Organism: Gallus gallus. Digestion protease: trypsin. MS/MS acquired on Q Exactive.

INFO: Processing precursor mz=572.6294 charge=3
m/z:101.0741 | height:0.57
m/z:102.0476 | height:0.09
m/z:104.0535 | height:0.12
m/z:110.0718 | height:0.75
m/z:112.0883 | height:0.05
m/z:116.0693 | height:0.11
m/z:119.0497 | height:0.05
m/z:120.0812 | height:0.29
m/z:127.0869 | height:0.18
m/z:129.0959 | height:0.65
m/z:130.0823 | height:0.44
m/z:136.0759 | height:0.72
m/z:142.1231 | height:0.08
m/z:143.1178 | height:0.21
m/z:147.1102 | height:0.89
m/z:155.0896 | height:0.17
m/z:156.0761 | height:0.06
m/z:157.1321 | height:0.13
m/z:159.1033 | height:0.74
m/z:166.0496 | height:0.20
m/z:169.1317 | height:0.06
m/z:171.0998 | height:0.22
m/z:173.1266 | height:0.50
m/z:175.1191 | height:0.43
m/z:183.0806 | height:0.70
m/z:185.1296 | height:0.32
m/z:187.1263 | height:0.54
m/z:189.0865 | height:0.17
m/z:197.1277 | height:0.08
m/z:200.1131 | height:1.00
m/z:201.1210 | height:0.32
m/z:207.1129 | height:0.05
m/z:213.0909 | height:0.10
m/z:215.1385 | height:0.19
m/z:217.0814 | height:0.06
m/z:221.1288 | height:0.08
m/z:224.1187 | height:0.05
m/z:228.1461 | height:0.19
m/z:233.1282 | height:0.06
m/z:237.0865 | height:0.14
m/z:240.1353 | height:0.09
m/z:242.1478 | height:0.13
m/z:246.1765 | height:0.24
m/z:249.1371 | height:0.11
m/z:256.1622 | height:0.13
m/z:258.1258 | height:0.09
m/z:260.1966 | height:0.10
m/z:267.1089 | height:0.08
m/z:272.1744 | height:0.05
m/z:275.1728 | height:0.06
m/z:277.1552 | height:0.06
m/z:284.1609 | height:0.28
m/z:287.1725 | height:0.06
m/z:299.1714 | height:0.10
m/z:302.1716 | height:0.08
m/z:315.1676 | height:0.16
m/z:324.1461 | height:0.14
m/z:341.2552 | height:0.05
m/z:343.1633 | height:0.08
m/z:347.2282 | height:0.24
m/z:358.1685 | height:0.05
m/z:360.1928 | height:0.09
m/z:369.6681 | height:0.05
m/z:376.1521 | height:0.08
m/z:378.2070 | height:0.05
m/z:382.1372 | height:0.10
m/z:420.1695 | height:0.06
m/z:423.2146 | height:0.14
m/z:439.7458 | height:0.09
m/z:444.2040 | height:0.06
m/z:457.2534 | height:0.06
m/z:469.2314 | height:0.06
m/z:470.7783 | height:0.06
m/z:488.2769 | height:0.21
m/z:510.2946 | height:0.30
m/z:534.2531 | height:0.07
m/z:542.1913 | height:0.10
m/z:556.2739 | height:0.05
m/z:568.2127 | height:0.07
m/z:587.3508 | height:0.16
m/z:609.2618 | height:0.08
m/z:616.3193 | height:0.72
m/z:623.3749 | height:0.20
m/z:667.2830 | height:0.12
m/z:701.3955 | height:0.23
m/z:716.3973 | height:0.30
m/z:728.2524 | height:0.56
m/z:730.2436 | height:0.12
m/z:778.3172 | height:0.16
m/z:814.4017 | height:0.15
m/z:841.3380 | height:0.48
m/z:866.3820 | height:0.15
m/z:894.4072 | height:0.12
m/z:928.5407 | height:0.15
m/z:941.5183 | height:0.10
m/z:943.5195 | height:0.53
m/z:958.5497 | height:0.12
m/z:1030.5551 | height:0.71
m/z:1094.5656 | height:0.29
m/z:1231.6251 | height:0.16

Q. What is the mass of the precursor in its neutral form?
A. 1714.866 Da, found by subtracting 1.00728 from the m/z and multiplying the difference by 3.

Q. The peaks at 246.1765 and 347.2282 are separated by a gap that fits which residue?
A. With a residue mass of 101.0477, threonine (T) matches the gap of 101.0517.

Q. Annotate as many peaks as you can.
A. {"y1 +K": 147.1102, "y2 +V": 246.1765, "y3 +T": 347.2282, "y4 +Y": 510.2946, "y5 +L": 623.3749, "y9": 1094.5656, "y10 +H": 1231.6251, "y10^2": 616.3193, "b3 +AQV": 299.1714, "b7": 866.3820, "y13-NH3^2": 814.4017, "int. DVQ": 343.1633, "int. HED": 382.1372, "int. VWH": 423.2146, "int. WHED": 568.2127, "immonium H": 110.0718, "immonium Y": 136.0759}

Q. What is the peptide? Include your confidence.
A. AQVWHEDVQLYTVK
Assignment confidence: 99%
Probable second peptide in the scan: ISGGLEVLAER (2+, m/z 572.32): y1 175.1191, b2 201.1210, b4 315.1676, y5 587.3508, y6 716.3973, y9 943.5195, y10 1030.5551